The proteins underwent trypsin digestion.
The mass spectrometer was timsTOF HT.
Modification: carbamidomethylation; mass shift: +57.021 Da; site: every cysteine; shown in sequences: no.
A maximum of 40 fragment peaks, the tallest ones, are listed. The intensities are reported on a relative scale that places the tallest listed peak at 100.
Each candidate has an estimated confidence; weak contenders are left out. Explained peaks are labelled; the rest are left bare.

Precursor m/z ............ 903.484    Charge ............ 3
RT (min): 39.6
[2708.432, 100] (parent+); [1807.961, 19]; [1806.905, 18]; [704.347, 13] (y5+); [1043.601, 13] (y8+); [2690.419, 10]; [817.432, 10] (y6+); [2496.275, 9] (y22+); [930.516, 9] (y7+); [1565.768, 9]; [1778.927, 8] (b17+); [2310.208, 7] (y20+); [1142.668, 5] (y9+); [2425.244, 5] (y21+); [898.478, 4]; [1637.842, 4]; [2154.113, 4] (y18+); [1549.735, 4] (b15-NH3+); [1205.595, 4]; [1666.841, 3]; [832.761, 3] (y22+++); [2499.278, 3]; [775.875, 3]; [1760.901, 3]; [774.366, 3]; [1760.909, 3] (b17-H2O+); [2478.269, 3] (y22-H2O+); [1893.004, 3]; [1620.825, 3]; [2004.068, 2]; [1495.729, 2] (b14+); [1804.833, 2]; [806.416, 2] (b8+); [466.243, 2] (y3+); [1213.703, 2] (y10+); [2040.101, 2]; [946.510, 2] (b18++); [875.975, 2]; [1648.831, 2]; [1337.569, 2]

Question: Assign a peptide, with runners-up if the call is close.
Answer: IVADGVNHFKNEGNAVLLITHYQR (99%)